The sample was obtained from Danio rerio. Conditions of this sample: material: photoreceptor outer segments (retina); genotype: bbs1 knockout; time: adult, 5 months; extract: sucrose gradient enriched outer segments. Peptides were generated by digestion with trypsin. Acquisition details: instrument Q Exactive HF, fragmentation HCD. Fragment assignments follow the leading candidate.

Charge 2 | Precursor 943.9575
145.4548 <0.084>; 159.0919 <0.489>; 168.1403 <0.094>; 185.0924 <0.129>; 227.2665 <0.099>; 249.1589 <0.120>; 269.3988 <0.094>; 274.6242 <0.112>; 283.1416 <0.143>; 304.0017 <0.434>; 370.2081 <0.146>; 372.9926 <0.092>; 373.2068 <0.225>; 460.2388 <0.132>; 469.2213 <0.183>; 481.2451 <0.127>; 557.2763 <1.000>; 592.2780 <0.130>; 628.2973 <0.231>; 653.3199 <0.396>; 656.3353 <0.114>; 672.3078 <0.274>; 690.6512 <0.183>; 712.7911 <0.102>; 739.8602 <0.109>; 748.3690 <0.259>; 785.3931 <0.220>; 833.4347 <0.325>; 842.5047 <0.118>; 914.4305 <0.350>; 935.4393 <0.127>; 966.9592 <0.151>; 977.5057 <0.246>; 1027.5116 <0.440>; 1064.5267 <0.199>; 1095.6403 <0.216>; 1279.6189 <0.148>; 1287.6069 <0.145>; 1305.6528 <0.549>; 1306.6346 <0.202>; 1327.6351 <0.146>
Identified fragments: 557.28 [y5] | 159.09 [imm(W)] | 1027.51 [y9] | 914.43 [y8] | 672.31 [y6] | 748.37 [y13^2] | 785.39 [y7] | 469.22 [internal PANW] | 1327.64 [y11] | 283.14 [internal PAN] | 935.44 [precursor-17^2] | 249.16 [a2] | 739.86 [y13-17^2]
Best match: LYDPANWLEIDPNNGR [0.90]
PTMs: none
Formula: C84H123N23O27
Theoretical neutral mass: 1885.8959 Da
Error: +2.4 ppm
Intensity explained: 42%
Source protein: Cadherin-2 (cdh2, Q90275)
Location: 524-539
Measured neutral mass: 1885.900 Da
Order taken from the database: L1-D3, P4-A5, N6-W7, P12-R16